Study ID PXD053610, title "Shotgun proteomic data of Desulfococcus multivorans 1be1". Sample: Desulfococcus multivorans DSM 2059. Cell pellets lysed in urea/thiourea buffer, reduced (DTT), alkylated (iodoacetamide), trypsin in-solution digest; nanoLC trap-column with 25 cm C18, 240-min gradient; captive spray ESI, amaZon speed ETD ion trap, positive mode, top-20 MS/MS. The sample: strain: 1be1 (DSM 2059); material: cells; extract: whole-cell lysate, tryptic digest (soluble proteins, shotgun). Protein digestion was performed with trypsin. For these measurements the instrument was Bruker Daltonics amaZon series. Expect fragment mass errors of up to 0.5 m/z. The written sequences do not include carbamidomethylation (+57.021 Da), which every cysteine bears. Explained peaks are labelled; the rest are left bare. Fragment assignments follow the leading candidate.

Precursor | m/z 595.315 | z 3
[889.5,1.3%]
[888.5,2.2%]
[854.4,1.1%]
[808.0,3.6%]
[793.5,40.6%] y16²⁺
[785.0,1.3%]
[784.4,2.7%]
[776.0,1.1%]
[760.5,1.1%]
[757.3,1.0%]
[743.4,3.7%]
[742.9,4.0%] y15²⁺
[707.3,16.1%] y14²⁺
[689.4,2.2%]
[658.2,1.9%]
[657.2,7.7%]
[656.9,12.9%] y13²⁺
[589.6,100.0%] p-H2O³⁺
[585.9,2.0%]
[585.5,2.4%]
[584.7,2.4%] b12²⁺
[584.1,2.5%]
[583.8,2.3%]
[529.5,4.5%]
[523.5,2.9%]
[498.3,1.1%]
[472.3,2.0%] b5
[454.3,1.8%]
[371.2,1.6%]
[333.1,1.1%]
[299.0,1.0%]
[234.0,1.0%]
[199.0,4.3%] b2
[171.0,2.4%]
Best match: VVTATGEPIDGKGPIDSK
Chance of being right: 90%
Runners-up: none close
Molecular formula: C77H130N20O28; Monoisotopic mass: 1782.9363 Da; Intensity explained: 76%; Bonds covered: 5 of 17; Protein's organism: Desulfococcus multivorans; Precursor neutral mass: 1782.923 Da